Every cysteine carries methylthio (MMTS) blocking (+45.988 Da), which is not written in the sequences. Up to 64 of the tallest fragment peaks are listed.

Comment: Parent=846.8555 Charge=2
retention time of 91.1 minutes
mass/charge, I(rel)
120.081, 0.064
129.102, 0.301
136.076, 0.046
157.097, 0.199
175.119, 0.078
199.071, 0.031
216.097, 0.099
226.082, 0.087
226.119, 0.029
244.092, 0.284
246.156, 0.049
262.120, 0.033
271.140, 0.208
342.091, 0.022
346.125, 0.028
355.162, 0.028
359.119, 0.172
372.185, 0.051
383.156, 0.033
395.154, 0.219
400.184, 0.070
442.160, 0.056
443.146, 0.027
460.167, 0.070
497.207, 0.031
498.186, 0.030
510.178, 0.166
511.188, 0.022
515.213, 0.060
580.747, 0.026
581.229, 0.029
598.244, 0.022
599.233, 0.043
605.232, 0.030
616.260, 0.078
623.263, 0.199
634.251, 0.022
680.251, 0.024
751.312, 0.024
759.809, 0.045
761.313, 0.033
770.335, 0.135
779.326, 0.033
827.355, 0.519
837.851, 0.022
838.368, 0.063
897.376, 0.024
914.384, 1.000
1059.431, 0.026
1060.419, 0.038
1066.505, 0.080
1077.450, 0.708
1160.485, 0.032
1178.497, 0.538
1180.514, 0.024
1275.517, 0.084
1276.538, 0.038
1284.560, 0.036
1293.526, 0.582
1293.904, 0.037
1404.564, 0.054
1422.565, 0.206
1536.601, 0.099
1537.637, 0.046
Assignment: GVNEDTYSGFLDCAR
Assignment confidence: very high
PTMs: only the fixed ones | Elemental formula: C70H105N19O26S2 | Calculated mass: 1691.6920 Da | Precursor mass error: +2.7 ppm | Matched intensity: 90% | Bond coverage: 13 of 14 | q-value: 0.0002 | Species: Rattus norvegicus | Precursor neutral mass: 1691.696 Da | Stretches of unproven order: G1-V2
Peak assignments: y8 at 914.38, y9 at 1077.45, y11 at 1293.53, y10 at 1178.50, y7 at 827.36, a2 at 129.10, int NE at 244.09, y3 at 395.15, b3 at 271.14, y12 at 1422.57, b2 at 157.10, y5 at 623.26, int NED at 359.12, y4 at 510.18, y6 at 770.34, int NE-CO at 216.10, y13 at 1536.60, int NE-H2O at 226.08, y11-H2O at 1275.52, b6 at 616.26, y1 at 175.12, b4 at 400.18, int NEDT at 460.17, imm(F) at 120.08, b5 at 515.21, y12-H2O at 1404.56, y2 at 246.16, imm(Y) at 136.08, y13-H2O++ at 759.81, b6-NH3 at 599.23, y9-NH3 at 1060.42, b7-H2O at 761.31, b4-NH3 at 383.16, b7 at 779.33, y10-H2O at 1160.49, b5-H2O at 497.21, b5-NH3 at 498.19, int EDT at 346.13, y9-H2O at 1059.43, y10-H2O++ at 580.75, b6-H2O at 598.24, parent-H2O++ at 837.85

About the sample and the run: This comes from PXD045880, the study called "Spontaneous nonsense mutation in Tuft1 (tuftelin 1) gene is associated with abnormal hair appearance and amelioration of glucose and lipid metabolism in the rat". Biological source: Rattus norvegicus. Cleavage enzyme: trypsin. Mass spectrometer Orbitrap Exploris 480, fragmentation HCD.